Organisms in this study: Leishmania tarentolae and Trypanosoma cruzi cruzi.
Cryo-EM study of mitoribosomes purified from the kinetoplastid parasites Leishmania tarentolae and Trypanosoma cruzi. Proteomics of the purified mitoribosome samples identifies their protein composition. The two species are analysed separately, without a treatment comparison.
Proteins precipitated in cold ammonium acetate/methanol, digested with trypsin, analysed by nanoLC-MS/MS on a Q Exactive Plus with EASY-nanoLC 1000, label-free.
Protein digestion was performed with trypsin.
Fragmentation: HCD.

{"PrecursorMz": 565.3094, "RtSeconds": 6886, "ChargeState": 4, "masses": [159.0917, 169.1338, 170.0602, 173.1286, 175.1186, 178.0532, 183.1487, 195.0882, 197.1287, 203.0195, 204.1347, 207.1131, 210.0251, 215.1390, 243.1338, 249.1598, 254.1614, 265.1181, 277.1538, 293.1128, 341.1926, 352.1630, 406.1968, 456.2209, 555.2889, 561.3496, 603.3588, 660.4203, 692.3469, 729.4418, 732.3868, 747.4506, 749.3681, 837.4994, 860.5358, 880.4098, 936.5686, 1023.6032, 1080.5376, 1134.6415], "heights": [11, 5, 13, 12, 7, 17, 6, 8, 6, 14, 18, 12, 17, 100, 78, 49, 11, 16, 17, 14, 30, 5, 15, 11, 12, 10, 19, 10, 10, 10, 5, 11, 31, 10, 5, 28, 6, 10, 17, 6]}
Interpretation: IEYLPRPPIVSIMGHVDHGK [very strong, 99%]
PTMs: none
Chemical formula: C103H164N28O27S
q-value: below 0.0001
Source protein: Translation initiation factor IF-2, chloroplastic (LtaPh_2211900, A0A640KHR1)
Protein's organism: Leishmania tarentolae
Neutral mass: 2257.208 Da
Order not shown by the fragments: I1-E2, L4-I12, G19-K20
Peaks accounted for: {"204.1347": "y2", "341.1926": "y3", "456.2209": "y4", "555.2889": "y5", "692.3469": "y6", "749.3681": "y7", "880.4098": "y8", "243.1338": "b2", "406.1968": "b3", "215.1390": "a2", "195.0882": "int(GH)", "249.1598": "int(YL-CO)", "254.1614": "int(PR)", "265.1181": "int(EY-CO)", "277.1538": "int(YL)", "293.1128": "int(EY)", "352.1630": "int(HVD)", "561.3496": "int(PRPPI)", "660.4203": "int(PRPPIV)"}